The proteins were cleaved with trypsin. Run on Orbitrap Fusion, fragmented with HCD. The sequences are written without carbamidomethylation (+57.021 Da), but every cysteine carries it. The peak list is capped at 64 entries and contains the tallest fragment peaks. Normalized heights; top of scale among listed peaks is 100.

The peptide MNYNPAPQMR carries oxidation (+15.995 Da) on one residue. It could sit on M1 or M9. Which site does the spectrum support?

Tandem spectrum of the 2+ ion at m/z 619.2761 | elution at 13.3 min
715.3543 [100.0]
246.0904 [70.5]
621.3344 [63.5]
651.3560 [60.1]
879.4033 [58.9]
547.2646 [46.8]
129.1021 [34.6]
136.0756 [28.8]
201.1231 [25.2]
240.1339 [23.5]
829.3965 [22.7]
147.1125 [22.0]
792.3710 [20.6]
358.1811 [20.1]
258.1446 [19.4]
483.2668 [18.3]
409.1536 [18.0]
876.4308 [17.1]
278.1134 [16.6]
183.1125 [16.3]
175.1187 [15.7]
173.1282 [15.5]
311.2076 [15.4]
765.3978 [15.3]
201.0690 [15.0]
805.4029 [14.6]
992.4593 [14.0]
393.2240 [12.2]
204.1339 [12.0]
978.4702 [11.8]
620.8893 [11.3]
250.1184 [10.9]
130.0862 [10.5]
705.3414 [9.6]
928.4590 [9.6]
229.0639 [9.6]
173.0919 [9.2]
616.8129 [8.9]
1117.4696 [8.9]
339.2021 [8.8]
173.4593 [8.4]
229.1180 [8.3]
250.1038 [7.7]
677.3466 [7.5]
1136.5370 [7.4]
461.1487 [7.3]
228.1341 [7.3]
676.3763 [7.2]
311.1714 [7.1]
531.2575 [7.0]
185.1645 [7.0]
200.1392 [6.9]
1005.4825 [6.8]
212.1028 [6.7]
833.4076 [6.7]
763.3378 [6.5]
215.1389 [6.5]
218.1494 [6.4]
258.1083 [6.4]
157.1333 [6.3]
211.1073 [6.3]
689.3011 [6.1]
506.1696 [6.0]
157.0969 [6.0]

The modification is placed on M9, which gives MNYNPAPQM(ox)R. What is seen for b2 at 246.0904, y4 at 547.2646 and y6 at 715.3543 fits M9 and does not fit M1.

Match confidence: secure, 99%
Annotated peaks:
* 136.0756 = imm. Y
* 175.1187 = y1
* 229.0639 = b2-NH3
* 246.0904 = b2
* 358.1811 = y6++
* 409.1536 = b3
* 483.2668 = y4-CH4SO
* 506.1696 = b4-NH3
* 547.2646 = y4
* 651.3560 = y6-CH4SO
* 715.3543 = y6
* 765.3978 = y7-CH4SO
* 829.3965 = y7
* 928.4590 = y8-CH4SO
* 992.4593 = y8